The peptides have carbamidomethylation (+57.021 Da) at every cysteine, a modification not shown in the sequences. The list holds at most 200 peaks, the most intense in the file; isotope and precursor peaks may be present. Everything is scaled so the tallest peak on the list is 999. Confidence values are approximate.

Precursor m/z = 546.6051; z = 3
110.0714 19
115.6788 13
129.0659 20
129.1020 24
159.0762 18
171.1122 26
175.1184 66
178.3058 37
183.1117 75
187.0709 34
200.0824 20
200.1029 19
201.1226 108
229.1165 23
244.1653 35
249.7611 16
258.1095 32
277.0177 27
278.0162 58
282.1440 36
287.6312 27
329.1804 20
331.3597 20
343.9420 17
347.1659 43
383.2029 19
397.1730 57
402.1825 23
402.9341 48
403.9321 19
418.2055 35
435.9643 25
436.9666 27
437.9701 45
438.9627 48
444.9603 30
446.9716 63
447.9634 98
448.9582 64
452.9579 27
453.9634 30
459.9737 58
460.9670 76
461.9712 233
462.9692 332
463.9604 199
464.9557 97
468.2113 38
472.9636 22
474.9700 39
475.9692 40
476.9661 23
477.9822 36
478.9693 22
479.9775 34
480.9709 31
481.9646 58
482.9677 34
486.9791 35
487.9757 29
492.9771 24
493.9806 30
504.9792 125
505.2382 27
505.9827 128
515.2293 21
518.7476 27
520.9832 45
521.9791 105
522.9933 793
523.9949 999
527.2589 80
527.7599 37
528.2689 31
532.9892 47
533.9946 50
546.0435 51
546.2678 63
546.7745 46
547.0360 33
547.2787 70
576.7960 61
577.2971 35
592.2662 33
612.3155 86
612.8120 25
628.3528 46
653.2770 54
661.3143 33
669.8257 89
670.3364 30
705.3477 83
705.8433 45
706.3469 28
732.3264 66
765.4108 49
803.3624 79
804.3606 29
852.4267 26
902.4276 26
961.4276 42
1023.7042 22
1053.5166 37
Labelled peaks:
mz,ion
201.1226,a2
669.8257,y13++
612.3155,y12++
705.3477,y14++
527.2589,y10++
576.7960,y11++
397.1730,b4-H2O
765.4108,y7
628.3528,y6
705.8433,y14++ 13C
468.2113,b5-H2O
527.7599,y10++ 13C
1053.5166,y10
282.1440,b3-H2O
577.2971,y11++ 13C
244.1653,y2
418.2055,y8-NH3++
661.3143,y13-NH3++
706.3469,y14++ 13C2
518.7476,y10-NH3++
612.8120,y12++ 13C
129.1020,y1-H2O
229.1165,b2
110.0714,Imm-H
383.2029,y7++
Call: EVADAVNSSHGNGRPK
Estimated probability: 99%
Elemental formula: C66H108N24O25
Theoretical neutral mass: 1636.7917 Da
Precursor mass error: +1.1 ppm
Explained intensity: 17%
Bond coverage: 8 of 15
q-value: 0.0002
Observed mass: 1636.793 Da

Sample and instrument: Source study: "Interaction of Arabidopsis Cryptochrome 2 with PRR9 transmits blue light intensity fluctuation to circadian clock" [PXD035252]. Derived from Arabidopsis thaliana. Two-week-old PRR9:PRR9-GFP seedlings, 5 h blue light; GFP-Trap immunoprecipitation, on-bead trypsin digestion; 20 cm EASY-Spray C18 nanoLC, 75 min gradient; Orbitrap Fusion Lumos DDA with HCD; Proteome Discoverer 2.4 with phosphorylation as variable modification. Conditions of this sample: genotype: PRR9:PRR9-GFP transgenic; material: seedlings; treatment: blue light 40 µmol m-2 s-1; time: 5 h blue light from ZT0 (ZT5); medium: MS medium with 3% sucrose; extract: GFP-Trap immunoprecipitation of PRR9-GFP, on-bead trypsin digest. The proteins had been digested by trypsin. Which instrument and fragmentation? Orbitrap Fusion Lumos and HCD.